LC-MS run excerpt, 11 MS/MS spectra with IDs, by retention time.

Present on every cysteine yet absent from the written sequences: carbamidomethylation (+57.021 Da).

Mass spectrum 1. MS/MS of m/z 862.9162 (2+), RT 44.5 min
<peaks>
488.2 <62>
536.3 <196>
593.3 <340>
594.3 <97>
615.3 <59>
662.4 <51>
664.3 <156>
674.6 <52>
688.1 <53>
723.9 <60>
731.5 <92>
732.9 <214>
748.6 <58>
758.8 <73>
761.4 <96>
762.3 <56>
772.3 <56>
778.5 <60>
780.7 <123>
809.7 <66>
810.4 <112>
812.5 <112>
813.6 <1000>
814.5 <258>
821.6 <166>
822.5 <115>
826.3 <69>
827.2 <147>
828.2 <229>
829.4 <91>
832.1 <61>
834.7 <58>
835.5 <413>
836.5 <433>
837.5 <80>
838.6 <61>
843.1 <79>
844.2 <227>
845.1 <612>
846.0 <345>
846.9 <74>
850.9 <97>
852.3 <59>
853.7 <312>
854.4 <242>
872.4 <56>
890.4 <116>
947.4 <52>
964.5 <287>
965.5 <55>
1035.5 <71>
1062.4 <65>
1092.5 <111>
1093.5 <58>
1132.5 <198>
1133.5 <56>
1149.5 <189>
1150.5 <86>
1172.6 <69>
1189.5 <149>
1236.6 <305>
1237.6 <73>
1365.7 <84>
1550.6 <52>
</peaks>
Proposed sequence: FLVESGGAEGNAGPTYR
Certainty: firm
Annotation:
y8	835.5
y5	593.3
prec-H2O²⁺	853.7
y13	1236.6
y9	964.5
y15²⁺	732.9
b12	1132.5
y4	536.3
y12	1149.5
y6	664.3
b13	1189.5
b9	890.4
y11	1092.5
y5+i	594.3
b8	761.4
y12+i	1150.5
y14	1365.7
y13+i	1237.6
y10	1035.5
b13-NH3	1172.6
y15-H2O²⁺	723.9
y7	778.5
b6-H2O	615.3
y11+i	1093.5
b12+i	1133.5
b9-H2O	872.4
b8+i	762.3
y9+i	965.5
b16	1550.6
a7	662.4

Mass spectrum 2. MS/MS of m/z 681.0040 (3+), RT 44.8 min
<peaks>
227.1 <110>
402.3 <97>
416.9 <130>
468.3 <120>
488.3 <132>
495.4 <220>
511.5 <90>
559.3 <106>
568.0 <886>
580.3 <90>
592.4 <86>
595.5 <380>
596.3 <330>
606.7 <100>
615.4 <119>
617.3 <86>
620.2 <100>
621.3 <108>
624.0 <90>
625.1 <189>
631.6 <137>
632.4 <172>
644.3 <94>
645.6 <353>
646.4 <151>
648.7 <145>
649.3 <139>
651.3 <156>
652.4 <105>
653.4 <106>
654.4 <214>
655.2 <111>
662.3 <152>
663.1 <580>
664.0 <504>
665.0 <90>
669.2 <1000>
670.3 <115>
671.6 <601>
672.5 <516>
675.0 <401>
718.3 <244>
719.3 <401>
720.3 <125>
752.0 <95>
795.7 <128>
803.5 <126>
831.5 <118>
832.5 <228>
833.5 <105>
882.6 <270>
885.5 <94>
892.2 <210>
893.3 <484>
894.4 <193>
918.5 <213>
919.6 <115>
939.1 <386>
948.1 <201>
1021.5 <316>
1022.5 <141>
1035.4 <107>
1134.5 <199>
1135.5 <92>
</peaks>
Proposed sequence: EQGHSVVLSDADSTFHAIK
Certainty: firm
Annotation:
b13²⁺	663.1
prec-H2O³⁺	675.0
b7-H2O	719.3
b18-H2O²⁺	939.1
y17³⁺	595.5
b17-H2O²⁺	882.6
b8-H2O	832.5
y9²⁺	495.4
y8	918.5
y15²⁺	795.7
y7	803.5
b7-H2O+i	720.3
y4	468.3
y5	615.4
y8+i	919.6
b6-NH3	621.3
b8-H2O+i	833.5
b6-H2O or b12²⁺	620.2
y7²⁺	402.3
y14²⁺	752.0

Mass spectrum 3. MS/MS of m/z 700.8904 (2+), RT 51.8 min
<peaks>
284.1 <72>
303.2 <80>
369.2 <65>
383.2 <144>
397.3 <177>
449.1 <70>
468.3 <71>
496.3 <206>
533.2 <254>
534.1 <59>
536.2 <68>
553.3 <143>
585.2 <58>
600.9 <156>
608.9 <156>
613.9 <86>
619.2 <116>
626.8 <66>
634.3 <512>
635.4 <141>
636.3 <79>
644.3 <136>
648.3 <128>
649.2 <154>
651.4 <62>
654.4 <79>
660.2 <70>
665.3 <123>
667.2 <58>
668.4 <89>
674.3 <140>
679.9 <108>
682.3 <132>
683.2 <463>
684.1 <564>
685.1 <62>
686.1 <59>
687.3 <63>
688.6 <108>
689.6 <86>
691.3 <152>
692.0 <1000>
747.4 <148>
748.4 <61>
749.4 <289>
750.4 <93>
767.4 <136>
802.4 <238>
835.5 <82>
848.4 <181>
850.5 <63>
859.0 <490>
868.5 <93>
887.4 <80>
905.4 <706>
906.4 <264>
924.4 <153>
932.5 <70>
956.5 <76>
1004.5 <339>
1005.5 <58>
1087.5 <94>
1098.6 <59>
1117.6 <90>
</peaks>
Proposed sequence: IAVIVGTITDDQR
Certainty: firm
Annotation:
prec-H2O²⁺	692.0
y8	905.4
y5	634.3
y9	1004.5
b8-H2O	749.4
y8+i	906.4
y4	533.2
b5	496.3
y7	848.4
b4	397.3
y11²⁺	608.9
y6	747.4
b6	553.3
y5+i	635.4
y12²⁺	644.3
b8	767.4
b8-H2O+i	750.4
b9	868.5
y10	1117.6
y2	303.2
y8-H2O	887.4
b7	654.4
b3	284.1
a5	468.3
a4	369.2
b9-H2O	850.5
y6+i	748.4
y4+i	534.1
b11	1098.6
y9+i	1005.5

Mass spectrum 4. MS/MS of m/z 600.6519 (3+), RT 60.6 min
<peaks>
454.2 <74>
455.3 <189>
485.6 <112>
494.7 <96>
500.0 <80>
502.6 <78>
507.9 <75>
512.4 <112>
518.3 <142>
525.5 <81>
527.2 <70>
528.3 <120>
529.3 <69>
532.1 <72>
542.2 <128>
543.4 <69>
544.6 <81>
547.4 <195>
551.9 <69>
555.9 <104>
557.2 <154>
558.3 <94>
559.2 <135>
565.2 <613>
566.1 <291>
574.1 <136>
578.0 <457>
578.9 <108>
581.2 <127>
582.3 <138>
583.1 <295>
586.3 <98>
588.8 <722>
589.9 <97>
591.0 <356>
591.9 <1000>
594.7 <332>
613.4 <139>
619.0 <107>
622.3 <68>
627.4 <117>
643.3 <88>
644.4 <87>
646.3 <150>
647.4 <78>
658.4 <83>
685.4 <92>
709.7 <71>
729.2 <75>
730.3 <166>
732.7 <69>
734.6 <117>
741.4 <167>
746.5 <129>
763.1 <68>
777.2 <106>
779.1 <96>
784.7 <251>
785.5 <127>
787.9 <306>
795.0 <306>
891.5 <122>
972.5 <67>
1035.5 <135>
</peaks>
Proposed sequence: TRPAAIDALNMVDLSGR
Certainty: good
Annotation:
b11²⁺	578.0
prec-H2O³⁺	594.7
y5	547.4
b9²⁺	455.3
b14²⁺	741.4
y6	646.3
y8	891.5
b12²⁺	627.4
b10²⁺	512.4
y6+i	647.4
y9²⁺	502.6
y15-H2O²⁺	763.1

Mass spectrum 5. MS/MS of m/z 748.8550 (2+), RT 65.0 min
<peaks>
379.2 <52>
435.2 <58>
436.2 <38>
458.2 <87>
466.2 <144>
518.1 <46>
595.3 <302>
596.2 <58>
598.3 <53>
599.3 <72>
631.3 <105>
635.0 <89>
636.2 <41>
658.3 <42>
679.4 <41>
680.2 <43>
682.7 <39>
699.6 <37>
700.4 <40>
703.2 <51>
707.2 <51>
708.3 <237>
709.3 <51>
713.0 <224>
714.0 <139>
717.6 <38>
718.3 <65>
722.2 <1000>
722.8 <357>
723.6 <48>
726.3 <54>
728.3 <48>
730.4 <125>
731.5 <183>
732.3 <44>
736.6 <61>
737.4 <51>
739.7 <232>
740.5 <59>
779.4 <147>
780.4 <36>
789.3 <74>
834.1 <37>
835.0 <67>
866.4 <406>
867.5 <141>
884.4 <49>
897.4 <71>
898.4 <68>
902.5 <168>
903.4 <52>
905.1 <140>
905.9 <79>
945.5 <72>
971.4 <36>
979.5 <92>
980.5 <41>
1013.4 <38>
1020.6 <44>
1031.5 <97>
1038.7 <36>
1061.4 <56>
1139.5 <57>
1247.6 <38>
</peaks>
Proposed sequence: LDECLSAIESFGR
Certainty: firm
Annotation:
y8	866.4
y5	595.3
y6	708.3
prec-H2O²⁺	739.7
b8	902.5
y7	779.4
y4	466.2
y8+i	867.5
b5	631.3
b9	1031.5
y9	979.5
y11²⁺	635.0
b7	789.3
b6	718.3
y5+i	596.2
y10	1139.5
y3	379.2
b8+i	903.4
y6+i	709.3
b8-H2O	884.4
y9+i	980.5
b11-H2O	1247.6
b9-H2O	1013.4
y7+i	780.4

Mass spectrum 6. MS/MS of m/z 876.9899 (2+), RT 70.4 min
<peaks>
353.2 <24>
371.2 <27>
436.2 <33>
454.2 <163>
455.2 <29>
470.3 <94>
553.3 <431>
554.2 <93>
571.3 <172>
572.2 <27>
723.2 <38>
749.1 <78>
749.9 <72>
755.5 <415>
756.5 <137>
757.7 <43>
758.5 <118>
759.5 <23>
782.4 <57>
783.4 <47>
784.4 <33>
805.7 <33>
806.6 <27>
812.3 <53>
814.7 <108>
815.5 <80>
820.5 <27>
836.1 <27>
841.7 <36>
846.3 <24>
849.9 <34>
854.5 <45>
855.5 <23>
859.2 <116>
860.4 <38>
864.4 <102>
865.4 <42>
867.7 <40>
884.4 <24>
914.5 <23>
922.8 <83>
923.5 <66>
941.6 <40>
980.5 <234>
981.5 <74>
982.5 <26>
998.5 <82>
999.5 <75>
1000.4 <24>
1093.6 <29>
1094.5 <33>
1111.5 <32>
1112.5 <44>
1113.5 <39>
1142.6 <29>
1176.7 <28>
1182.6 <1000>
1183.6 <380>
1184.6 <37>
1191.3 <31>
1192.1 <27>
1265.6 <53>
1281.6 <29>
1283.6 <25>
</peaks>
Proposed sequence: [Acetyl]-AGTVTVPGSSVPSTPLLK
Certainty: firm
Annotation:
y12	1182.6
b6-H2O	553.3
y7	755.5
y12+i	1183.6
b11-H2O	980.5
b6 or y5	571.3
b5-H2O	454.2
y7+i	756.5
y4	470.3
b6-H2O+i	554.2
b11	998.5
b11-H2O+i	981.5
y9-H2O	923.5
b14-H2O	1265.6
b9	812.3
y8	854.5
y9	941.6
y13	1281.6
b5-H2O+i	455.2
b4	371.2
y17²⁺	820.5
b14	1283.6
b4-H2O	353.2
y8+i	855.5

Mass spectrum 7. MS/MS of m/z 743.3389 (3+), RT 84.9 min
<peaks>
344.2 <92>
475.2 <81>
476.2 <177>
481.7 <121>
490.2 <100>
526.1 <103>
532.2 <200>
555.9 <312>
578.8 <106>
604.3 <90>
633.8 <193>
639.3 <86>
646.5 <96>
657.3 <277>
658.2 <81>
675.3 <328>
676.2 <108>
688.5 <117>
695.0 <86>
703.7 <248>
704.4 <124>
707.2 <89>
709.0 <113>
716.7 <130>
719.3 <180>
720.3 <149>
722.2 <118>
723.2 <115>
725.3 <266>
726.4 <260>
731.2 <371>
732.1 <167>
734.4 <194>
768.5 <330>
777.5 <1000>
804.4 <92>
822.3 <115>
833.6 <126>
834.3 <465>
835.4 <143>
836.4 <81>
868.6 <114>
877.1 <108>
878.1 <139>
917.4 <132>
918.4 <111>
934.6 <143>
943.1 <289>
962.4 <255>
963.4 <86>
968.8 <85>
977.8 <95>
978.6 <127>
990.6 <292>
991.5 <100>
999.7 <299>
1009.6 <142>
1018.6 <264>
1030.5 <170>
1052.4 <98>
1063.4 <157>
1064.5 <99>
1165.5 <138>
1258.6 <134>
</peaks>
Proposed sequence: TEIMSIFDDLTQDDQDSVR
Certainty: firm
Annotation:
y13²⁺	777.5
y7	834.3
y13-H2O²⁺	768.5
b6	675.3
y17²⁺	999.7
y16²⁺	943.1
b6-H2O	657.3
b18-H2O²⁺	1018.6
y8	962.4
y12²⁺	703.7
y9²⁺	532.2
b11²⁺	633.8
y6	719.3
y4	476.2
y9	1063.4
y7+i	835.4
b10	1165.5
y8²⁺	481.7
b7	822.3
b15²⁺	877.1
b6+i	676.2
y9+i	1064.5
b9	1052.4
y11²⁺	646.5
b17²⁺	977.8
b3	344.2
b7-H2O	804.4
y5	604.3
y8+i	963.4
b6-H2O+i	658.2
b4	475.2

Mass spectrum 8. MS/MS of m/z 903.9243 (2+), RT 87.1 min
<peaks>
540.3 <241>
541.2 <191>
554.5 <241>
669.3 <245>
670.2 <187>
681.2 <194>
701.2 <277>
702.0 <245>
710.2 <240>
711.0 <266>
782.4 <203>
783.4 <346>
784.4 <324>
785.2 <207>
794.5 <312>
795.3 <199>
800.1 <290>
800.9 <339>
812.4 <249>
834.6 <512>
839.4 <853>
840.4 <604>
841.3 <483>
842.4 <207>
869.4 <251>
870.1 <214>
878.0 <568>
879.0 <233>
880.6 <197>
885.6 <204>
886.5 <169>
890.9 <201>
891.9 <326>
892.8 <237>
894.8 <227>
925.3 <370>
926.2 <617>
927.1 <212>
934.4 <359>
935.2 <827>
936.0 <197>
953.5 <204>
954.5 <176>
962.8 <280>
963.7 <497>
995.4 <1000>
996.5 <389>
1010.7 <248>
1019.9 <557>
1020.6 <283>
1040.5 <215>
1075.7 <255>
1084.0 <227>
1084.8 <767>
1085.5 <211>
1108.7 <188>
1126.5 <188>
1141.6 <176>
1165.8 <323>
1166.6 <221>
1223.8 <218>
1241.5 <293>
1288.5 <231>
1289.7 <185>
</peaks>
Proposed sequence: FALSFDMPGFSLESMK
Certainty: good
Annotation:
y9	995.4
y9+i	996.5
y11	1241.5
b7	812.4
prec-H2O²⁺	894.8
b6	681.2
y10	1126.5

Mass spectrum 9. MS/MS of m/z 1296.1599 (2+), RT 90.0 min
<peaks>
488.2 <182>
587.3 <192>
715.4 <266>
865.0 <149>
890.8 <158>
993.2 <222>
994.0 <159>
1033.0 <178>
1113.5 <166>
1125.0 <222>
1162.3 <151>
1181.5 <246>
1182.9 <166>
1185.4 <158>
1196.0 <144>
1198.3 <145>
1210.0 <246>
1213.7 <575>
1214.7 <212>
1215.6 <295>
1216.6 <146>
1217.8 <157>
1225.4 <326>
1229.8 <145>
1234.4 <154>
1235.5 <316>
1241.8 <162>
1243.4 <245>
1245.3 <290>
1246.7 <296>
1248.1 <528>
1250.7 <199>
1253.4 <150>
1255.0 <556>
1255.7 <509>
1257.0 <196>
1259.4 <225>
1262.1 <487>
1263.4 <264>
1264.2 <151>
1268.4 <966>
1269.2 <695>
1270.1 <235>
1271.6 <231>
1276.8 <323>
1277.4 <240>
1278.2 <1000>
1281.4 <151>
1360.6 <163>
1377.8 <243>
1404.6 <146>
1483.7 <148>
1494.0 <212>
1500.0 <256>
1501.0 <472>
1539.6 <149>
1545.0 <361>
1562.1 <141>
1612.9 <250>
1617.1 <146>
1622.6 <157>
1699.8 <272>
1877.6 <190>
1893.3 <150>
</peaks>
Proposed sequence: ITDEFTGAGSIGQVCQVIGAVVDVR
Certainty: good
Annotation:
y11	1215.6
y16	1699.8
y7	715.4
y14	1500.0
y15	1612.9
b13	1277.4
y5	587.3
y4	488.2
y11+i	1216.6

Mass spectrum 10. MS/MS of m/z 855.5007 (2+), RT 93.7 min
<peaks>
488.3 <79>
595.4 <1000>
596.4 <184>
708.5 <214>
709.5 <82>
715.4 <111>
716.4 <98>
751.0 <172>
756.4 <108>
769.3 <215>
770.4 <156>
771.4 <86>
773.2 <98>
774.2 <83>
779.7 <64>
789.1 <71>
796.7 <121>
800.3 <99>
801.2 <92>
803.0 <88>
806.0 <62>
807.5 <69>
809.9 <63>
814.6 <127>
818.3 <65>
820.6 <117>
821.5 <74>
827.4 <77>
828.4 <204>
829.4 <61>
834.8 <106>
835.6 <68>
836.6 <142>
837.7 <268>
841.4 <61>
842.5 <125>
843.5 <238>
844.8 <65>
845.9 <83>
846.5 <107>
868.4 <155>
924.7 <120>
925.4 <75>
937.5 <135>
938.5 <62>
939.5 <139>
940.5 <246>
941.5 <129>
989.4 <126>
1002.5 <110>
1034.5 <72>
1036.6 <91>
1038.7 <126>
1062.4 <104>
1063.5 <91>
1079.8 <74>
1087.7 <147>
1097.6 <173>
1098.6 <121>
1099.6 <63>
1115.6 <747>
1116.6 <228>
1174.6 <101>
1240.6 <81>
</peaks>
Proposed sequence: ENILGFVTQLPPLLR
Certainty: good
Annotation:
y5	595.4
b10	1115.6
b10+i	1116.6
y6	708.5
y5+i	596.4
b10-H2O	1097.6
y7	836.6
y8	937.5
b9	1002.5
b7-NH3	756.4
prec-H2O²⁺	846.5
y9	1036.6
y6+i	709.5
y11	1240.6
y8+i	938.5

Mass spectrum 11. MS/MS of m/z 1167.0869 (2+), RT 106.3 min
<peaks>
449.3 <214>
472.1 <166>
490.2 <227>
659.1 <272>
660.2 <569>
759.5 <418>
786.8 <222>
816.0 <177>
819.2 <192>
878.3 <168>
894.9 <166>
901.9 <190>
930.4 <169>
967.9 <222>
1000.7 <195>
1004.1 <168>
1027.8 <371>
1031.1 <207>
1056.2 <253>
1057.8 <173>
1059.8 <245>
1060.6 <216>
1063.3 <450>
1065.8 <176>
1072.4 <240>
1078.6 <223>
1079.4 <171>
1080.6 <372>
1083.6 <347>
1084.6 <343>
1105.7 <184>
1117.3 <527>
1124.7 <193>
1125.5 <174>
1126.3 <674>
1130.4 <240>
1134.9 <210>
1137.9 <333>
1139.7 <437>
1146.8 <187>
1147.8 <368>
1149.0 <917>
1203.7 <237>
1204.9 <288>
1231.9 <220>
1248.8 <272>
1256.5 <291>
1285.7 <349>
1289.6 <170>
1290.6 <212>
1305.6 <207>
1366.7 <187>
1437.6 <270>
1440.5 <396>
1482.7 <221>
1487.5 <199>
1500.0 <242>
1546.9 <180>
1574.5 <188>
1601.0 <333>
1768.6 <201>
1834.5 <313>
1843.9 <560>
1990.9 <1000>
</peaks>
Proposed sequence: GVDLDALLDMSSEDLVGLFPAR
Certainty: good
Annotation:
b19	1990.9
y6	660.2
b18	1843.9
y7	759.5
b11	1130.4
y11	1203.7
y4	490.2
y12	1290.6
b15	1574.5
a5 or y4-H2O	472.1

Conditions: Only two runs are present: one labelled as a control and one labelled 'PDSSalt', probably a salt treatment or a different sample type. Proteolysis: trypsin. Ion dissociation was performed by CID. Low-resolution MS/MS; allow 0.5 m/z on fragment masses.